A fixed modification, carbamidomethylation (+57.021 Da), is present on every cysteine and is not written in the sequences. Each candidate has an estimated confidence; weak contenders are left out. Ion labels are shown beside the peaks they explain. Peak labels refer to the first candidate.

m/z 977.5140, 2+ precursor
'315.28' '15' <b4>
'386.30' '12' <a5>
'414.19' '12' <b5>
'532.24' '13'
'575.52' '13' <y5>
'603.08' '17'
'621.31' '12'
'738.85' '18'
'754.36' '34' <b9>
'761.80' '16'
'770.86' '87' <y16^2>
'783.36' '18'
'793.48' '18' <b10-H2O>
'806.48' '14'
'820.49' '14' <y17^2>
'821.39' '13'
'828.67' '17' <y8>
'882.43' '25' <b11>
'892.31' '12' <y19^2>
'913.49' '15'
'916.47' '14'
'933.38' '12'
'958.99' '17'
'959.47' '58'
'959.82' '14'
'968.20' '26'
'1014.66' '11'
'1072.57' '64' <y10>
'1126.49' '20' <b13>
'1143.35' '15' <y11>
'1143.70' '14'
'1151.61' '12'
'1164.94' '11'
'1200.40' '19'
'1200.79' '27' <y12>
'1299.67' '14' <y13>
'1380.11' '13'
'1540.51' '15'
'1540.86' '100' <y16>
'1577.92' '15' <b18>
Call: AVSGVPGSVGAPM[+15.9949]PGVVVETK
Reliability: secure, 99%
Modifications: oxidation on M13
Mass error: -5.5 ppm
Share of listed intensity explained: 58%
Bonds covered: 10 of 20
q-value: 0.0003
Source protein: Pyruvate carboxylase (AB1Y20_000691, A0AB34K658)
Protein positions: 1120-1140
Protein's organism: Prymnesium parvum
Measured neutral mass: 1953.013 Da

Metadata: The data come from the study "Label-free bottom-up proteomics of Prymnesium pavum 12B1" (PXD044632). The sample under study is from Prymnesium parvum. Proteolytic enzyme: trypsin. Fragmentation: CID; instrument: Orbitrap Fusion. Fragment tolerance: 0.5 m/z.